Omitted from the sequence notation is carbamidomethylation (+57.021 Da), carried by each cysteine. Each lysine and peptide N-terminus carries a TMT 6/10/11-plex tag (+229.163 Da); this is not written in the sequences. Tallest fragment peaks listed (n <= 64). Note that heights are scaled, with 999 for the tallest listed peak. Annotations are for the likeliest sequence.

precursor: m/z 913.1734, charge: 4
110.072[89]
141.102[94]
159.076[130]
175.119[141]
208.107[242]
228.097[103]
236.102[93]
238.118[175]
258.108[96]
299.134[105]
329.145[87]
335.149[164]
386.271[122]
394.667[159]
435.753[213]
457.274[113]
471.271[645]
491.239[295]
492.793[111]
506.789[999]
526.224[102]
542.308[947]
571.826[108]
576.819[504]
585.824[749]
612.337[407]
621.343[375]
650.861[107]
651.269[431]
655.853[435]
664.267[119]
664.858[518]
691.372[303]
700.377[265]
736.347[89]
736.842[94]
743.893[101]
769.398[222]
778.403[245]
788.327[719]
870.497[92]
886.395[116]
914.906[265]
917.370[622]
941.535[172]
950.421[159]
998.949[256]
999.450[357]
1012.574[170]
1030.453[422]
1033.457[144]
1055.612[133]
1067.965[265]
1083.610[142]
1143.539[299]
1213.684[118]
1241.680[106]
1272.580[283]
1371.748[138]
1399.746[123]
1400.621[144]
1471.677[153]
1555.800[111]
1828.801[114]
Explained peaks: 110.072 is Imm-H; 159.076 is int AS; 175.119 is y1; 258.108 is int QE; 329.145 is int EAQ; 335.149 is y2; 386.271 is b1; 394.667 is y6 2+; 435.753 is b7 2+; 471.271 is b8 2+; 491.239 is y4; 506.789 is b9 2+; 542.308 is b10 2+; 576.819 is b11-H2O 2+; 585.824 is b11 2+; 612.337 is b12-H2O 2+; 621.343 is b12 2+; 651.269 is y5; 655.853 is b13-H2O 2+; 664.858 is b13 2+; 691.372 is b14-H2O 2+; 700.377 is b14 2+; 736.347 is y12 2+; 736.842 is y12 2+ 13C; 743.893 is b15 2+; 778.403 is b16-H3PO4 2+; 788.327 is y6; 870.497 is b7; 886.395 is y16 2+; 914.906 is y17 2+; 917.370 is y7; 941.535 is b8; 950.421 is y18 2+; 998.949 is y19 2+; 999.450 is y19 2+ 13C; 1012.574 is b9; 1030.453 is y8; 1033.457 is y20-H3PO4 2+; 1055.612 is a10; 1083.610 is b10; 1143.539 is y9; 1213.684 is a12; 1241.680 is b12; 1272.580 is y10; 1371.748 is a14; 1399.746 is b14; 1471.677 is y12; 1555.800 is b16-H3PO4; 1828.801 is y17
Peptide: RPAASSAAAASASASS(+79.97)PAGGGGEAQELLEHCGVCR
Confidence: very high, 98%
PTMs: phosphorylation on S16
Chemical formula: C141[13C]4H239N47[15N]O56PS2
Share of listed intensity explained: 87%
Protein: Transcription intermediary factor 1-beta (Trim28, O08629)
Residues the ladder does not order: P2-A7, G20-E23, A24-Q25, G32-V33

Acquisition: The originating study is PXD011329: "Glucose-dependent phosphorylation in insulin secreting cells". Organism(s): Rattus norvegicus. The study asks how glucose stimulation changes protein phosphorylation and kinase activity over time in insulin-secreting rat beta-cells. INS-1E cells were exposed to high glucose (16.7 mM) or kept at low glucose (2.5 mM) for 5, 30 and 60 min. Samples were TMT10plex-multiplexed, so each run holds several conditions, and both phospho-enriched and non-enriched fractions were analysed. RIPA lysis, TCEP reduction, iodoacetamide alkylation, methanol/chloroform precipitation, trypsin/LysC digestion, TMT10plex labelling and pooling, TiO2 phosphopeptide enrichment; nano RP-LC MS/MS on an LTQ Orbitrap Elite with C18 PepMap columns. Experimental condition: strain: INS-1E; material: cell lysate; medium: Krebs-Ringer bicarbonate HEPES buffer; extract: TiO2 phosphopeptide-enriched; multiplexed conditions: high glucose 16.7 mM and low glucose 2.5 mM at 5, 30 and 60 min. The peptides result from digestion with trypsin. Data acquired on LTQ Orbitrap Elite.